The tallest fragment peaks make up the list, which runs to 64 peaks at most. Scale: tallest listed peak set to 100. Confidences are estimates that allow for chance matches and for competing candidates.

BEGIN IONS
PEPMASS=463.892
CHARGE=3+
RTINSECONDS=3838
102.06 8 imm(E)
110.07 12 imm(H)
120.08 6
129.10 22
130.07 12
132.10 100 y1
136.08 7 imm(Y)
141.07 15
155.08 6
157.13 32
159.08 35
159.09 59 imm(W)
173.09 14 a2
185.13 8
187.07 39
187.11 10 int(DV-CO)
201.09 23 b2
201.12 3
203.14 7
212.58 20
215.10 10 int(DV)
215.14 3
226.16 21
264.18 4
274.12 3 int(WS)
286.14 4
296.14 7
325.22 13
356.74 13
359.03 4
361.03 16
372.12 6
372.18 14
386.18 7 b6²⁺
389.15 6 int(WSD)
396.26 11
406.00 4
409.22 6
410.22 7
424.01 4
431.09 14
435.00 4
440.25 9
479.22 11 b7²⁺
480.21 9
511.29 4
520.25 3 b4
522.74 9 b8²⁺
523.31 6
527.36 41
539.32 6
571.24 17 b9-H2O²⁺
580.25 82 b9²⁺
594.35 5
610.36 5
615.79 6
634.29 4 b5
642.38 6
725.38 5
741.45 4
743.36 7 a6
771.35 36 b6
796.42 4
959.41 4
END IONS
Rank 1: AEYRNHWSDVL (50%); or AEYRNHWSDVI (50%)
The sequence fits with Ile and with Leu.
Measured neutral mass: 1388.654 Da

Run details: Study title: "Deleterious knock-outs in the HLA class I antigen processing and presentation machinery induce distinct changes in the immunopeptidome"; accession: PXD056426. The sample was sourced from Homo sapiens. Sample conditions: strain: HAP1; material: cultured cells; extract: HLA class I immunopeptides (W6/32 immunoprecipitation). These are peptides measured without any protease digest. Peptides were fragmented with HCD and the spectra were recorded on Q Exactive HF.